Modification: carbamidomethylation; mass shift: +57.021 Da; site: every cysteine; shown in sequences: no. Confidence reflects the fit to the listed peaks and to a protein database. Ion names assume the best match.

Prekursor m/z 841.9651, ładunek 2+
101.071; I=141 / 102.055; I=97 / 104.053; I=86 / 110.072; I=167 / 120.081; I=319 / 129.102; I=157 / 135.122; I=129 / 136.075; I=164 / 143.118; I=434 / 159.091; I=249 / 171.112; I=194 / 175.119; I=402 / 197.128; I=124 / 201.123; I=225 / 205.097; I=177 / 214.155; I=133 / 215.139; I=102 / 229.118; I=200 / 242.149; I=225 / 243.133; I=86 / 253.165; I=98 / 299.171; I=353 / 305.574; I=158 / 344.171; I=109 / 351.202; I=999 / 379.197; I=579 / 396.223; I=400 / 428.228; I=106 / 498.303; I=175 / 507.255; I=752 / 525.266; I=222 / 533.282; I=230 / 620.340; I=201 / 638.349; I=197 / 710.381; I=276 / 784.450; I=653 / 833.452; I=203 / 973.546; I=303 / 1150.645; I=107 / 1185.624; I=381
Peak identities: 175.119 (y1 +R); 533.282 (y4 +TAW); 973.546 (y8); 1185.624 (y10 +PD); 784.450 (y13++ +LLR); 229.118 (b2 +DL); 498.303 (b4 +LR); 710.381 (b6 +PD); 1150.645 (b10); 344.171 (y2-NH3); 396.223 (b7-H2O++); 201.123 (a2); 833.452 (p-NH3++); 102.055 (immonium E); 159.091 (immonium W)
Sequence: DLLRPDVVLETAWR [90%]
PTMs: none; Chemical formula: C76H123N21O22; Theoretical neutral mass: 1681.9152 Da; Precursor mass error: +0.3 ppm; Intensity explained: 39%; Bonds covered: 6 of 13

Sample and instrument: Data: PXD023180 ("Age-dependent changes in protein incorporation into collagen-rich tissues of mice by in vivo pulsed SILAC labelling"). Biological source: Mus musculus. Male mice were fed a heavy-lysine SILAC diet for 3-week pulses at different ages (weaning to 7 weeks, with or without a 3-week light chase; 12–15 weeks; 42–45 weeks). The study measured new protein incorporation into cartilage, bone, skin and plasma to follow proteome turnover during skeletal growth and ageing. Recorded for this sample: treatment: pulsed SILAC heavy lysine diet. Enzyme: trypsin. Spectra were acquired by HCD fragmentation.